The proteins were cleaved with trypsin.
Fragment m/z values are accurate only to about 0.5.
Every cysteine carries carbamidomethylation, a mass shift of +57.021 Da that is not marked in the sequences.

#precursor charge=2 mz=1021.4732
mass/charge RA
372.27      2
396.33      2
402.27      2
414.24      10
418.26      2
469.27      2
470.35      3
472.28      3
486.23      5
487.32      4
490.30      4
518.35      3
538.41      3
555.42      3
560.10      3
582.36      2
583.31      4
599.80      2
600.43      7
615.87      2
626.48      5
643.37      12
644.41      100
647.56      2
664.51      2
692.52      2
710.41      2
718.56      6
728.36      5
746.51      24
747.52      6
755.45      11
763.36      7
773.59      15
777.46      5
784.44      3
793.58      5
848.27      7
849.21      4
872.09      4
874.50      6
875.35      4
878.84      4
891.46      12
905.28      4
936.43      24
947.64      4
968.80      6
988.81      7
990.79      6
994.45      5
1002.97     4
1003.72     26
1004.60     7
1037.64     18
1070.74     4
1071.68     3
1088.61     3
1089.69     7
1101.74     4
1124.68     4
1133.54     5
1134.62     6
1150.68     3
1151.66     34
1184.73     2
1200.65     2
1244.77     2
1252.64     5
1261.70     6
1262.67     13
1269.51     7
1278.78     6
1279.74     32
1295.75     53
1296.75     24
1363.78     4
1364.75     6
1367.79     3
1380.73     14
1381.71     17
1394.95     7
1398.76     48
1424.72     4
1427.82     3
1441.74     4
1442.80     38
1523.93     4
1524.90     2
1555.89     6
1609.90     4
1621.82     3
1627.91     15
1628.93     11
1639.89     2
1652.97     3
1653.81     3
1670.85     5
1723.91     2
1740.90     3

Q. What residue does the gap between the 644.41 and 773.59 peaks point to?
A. The two peaks differ by 129.18; this matches glutamate (E), residue mass 129.04.

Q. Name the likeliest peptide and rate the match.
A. WANDLYQNTYEPGSTFK[Label:13C(6)15N(2)]
Reliability: 0.99

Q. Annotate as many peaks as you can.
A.
* 372.27 = b3
* 469.27 = b4-H2O
* 470.35 = b4-NH3
* 487.32 = b4
* 490.30 = y4
* 582.36 = b5-H2O
* 583.31 = b5-NH3
* 600.43 = b5
* 626.48 = y6-H2O
* 644.41 = y6
* 746.51 = b6-NH3
* 747.52 = b6-NH3 13C
* 755.45 = y7-H2O
* 763.36 = b6
* 773.59 = y7
* 874.50 = b7-NH3
* 875.35 = b7-NH3 13C
* 891.46 = b7
* 936.43 = y8
* 1037.64 = y9
* 1088.61 = b9-H2O
* 1134.62 = y10-NH3
* 1151.66 = y10
* 1252.64 = b10-NH3
* 1261.70 = y11-H2O
* 1262.67 = y11-NH3
* 1279.74 = y11
* 1380.73 = b11-H2O
* 1381.71 = b11-NH3
* 1398.76 = b11
* 1424.72 = y12-H2O
* 1442.80 = y12
* 1555.89 = y13
* 1621.82 = b14-H2O
* 1639.89 = b14
* 1652.97 = y14-H2O
* 1670.85 = y14
* 1723.91 = b15-NH3
* 1740.90 = b15

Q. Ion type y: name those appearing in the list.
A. y4, y6, y7, y8, y9, y10, y11, y12, y13 and y14.